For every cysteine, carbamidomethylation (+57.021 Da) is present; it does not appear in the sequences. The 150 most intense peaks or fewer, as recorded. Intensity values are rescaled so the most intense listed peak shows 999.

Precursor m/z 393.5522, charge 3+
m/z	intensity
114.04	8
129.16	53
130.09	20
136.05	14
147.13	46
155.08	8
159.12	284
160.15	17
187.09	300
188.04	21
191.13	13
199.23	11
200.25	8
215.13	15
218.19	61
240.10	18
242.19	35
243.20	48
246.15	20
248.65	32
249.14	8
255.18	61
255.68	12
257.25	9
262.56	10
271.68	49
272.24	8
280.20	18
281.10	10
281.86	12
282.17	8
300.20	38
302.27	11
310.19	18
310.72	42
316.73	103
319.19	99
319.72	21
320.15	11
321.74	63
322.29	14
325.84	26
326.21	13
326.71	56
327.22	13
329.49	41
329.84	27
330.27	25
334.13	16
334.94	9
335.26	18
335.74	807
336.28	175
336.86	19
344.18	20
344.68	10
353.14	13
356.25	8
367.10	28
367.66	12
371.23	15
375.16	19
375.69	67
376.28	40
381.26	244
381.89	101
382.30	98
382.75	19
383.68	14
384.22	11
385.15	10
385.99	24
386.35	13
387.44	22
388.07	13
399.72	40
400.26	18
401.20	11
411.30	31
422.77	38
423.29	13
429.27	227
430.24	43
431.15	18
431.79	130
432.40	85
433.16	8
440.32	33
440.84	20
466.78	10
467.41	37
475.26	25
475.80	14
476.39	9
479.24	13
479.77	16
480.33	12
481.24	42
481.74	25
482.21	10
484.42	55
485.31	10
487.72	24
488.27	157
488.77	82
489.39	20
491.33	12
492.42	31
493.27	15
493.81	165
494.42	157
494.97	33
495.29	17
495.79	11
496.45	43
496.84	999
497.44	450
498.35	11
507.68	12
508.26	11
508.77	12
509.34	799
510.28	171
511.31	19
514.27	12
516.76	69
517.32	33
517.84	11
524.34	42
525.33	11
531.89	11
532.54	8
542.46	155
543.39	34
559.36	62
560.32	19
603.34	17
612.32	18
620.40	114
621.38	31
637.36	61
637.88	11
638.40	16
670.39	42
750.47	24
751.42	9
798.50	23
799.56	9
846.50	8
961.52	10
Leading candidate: SVIELQQYAK - confident
Mods: none
Chemical formula: C53H87N13O17
Monoisotopic mass: 1177.6343 Da
Explained intensity: 54%
Cleavages seen: 8 of 9
From protein: Microprocessor complex subunit DGCR8 (DGCR8, Q8WYQ5)
Position in protein: 714-723
Protein's organism: Homo sapiens
Neutral mass: 1177.635 Da
Peak annotations: 129.16 is y1-H2O; 147.13 is y1; 159.12 is a2; 187.09 is b2; 218.19 is y2; 271.68 is b5(2+); 300.20 is b3; 319.19 is y5(2+); 335.74 is b6(2+); 381.26 is y3; 399.72 is b7(2+); 411.30 is b4-H2O; 429.27 is b4; 430.24 is b4 isotope; 440.32 is y7(2+); 481.24 is b8(2+); 496.84 is y8(2+); 509.34 is y4; 510.28 is y4 isotope; 524.34 is b5-H2O; 525.33 is b5-H2O isotope; 542.46 is b5; 543.39 is b5 isotope; 637.36 is y5; 670.39 is b6; 750.47 is y6; 751.42 is y6 isotope; 798.50 is b7; 799.56 is b7 isotope

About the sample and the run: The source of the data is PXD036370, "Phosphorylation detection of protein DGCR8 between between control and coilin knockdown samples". This sample is of Homo sapiens origin. Sample details: material: DGCR8 protein gel band; genotype: control; extract: in-gel tryptic digest. The digestion used trypsin. The instrument was Orbitrap Fusion, and the fragmentation method was CID. Expect fragment mass errors of up to 0.5 m/z.